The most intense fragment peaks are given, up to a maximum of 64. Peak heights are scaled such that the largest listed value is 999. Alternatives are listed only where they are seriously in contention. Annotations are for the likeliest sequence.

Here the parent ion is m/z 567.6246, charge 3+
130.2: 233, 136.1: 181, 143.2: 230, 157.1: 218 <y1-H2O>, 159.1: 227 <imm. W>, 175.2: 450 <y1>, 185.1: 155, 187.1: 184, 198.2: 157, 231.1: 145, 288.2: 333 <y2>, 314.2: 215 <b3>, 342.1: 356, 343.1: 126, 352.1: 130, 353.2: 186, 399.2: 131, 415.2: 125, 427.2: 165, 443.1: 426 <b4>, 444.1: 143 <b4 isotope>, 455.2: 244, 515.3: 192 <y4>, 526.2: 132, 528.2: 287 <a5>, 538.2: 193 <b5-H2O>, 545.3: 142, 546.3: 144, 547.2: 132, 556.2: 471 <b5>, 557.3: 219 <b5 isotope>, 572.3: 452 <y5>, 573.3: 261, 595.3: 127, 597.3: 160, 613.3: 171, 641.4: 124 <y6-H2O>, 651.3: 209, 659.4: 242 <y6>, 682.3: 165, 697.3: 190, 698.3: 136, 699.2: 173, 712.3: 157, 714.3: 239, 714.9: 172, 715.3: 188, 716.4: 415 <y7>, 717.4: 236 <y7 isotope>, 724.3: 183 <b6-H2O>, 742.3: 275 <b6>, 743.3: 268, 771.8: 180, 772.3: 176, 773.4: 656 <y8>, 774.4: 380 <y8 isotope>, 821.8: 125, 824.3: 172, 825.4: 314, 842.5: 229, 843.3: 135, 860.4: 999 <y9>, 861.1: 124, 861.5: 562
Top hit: TPDEIWVSGGSGNLLR
Estimated probability: 99%
Not ruled out: none
PTMs: none
Molecular formula: C74H117N21O25
Calculated monoisotopic mass: 1699.8529 Da
Error: -0.6 ppm
Explained intensity: 48%
Protein match: Photosystem II assembly protein Ycf48 (ycf48, Q10YT1)
Location: 269-284
Organism: Trichodesmium erythraeum
Stretches of unproven order: T1-D3, N13-L14

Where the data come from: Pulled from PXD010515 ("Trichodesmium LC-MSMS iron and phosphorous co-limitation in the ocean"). The sample was sourced from Trichodesmium erythraeum IMS101. Conditions of this sample: strain: IMS101. Protein digestion was performed with trypsin. The instrument used was Orbitrap Fusion. Fragment tolerance: 0.5 m/z.